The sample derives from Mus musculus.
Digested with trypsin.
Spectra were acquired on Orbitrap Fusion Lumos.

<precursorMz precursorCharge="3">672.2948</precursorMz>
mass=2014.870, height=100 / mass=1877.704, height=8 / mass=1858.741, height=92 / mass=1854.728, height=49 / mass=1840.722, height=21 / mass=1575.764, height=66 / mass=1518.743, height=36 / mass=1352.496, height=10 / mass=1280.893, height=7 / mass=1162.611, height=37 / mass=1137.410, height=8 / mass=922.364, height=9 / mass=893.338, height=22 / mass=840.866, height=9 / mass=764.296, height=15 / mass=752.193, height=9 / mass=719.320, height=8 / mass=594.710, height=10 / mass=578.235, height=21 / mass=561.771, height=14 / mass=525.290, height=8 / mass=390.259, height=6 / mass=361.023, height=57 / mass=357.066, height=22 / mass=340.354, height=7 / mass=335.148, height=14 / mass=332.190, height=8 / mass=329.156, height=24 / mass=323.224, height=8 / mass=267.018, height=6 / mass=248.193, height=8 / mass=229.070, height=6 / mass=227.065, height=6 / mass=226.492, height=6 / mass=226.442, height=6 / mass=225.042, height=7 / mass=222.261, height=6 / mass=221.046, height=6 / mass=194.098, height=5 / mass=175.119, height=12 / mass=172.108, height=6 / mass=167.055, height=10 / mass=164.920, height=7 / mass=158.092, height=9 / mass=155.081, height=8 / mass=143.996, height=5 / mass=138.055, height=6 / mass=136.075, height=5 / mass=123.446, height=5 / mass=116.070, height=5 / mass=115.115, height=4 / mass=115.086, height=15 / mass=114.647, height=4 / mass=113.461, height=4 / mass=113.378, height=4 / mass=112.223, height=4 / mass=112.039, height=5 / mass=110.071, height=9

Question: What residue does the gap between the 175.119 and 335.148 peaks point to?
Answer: Spacing 160.029 -> cysteine (C) with carbamidomethylation, residue mass 160.031.

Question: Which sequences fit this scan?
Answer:
  (+304.21)-SRDQSEDEGEGGEC(+57.02)R (secure)

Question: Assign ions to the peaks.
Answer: {"y1-NH3": 158.092, "y1": 175.119, "b3++": 332.190, "y2": 335.148, "b7++": 561.771, "y5": 578.235, "b10++": 719.320, "y7": 764.296, "b13++": 840.866, "y8": 893.338, "y10": 1137.410, "y12": 1352.496, "precursor": 2014.870}

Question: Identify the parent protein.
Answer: DENN domain-containing protein 2C (Dennd2c, Q6P9P8), residues 79 to 93.